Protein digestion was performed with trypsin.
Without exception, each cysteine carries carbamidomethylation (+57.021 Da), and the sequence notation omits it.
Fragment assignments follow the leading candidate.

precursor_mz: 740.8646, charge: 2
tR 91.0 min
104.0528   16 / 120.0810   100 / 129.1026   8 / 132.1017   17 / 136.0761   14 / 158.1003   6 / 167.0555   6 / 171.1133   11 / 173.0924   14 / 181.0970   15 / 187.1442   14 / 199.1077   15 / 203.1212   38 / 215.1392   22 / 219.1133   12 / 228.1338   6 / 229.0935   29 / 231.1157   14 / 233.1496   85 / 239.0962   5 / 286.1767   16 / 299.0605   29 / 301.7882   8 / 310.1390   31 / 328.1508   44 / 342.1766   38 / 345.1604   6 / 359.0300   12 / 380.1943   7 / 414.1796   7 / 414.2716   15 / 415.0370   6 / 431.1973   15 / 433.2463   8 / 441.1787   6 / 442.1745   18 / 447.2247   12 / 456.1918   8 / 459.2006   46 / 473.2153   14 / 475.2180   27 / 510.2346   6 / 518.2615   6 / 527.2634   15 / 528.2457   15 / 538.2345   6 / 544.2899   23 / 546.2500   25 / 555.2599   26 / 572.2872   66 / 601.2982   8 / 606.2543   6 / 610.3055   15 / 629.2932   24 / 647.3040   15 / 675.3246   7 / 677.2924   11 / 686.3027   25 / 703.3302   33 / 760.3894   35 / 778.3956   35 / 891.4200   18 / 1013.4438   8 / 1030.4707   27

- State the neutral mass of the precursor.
  Subtract 1.00728 from the m/z and multiply the result by 2: 1479.715 Da.

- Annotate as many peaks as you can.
  y1 132.1017, y2 233.1496, y7 778.3956, b2 231.1157, b3 345.1604, b4 459.2006, b5 572.2872, b6 703.3302, b9 1030.4707, y2-H2O 215.1392, y3-H2O 286.1767, y4-H2O 433.2463, y7-H2O 760.3894, y8-H2O 891.4200, b4-NH3 442.1745, b5-NH3 555.2599, b6-NH3 686.3027, b9-NH3 1013.4438, a2 203.1212, a5 544.2899, int PT-CO 171.1133, int AT 173.0924, int PT-H2O 181.0970, int PT 199.1077, int FA 219.1133, int NI 228.1338, int NN 229.0935, int PTE-H2O 310.1390, int PTE 328.1508, int NNI 342.1766, int NNIM 473.2153, int PTEF 475.2180, int PTEFAT 647.3040, immonium M 104.0528, immonium F 120.0810

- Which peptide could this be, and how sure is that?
  1) MVNNIMPTEFATL (99%)

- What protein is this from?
  Uncharacterized protein (SMACR_08539, A0A8S9A026), residues 1 to 13.

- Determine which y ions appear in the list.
  y1, y2 and y7.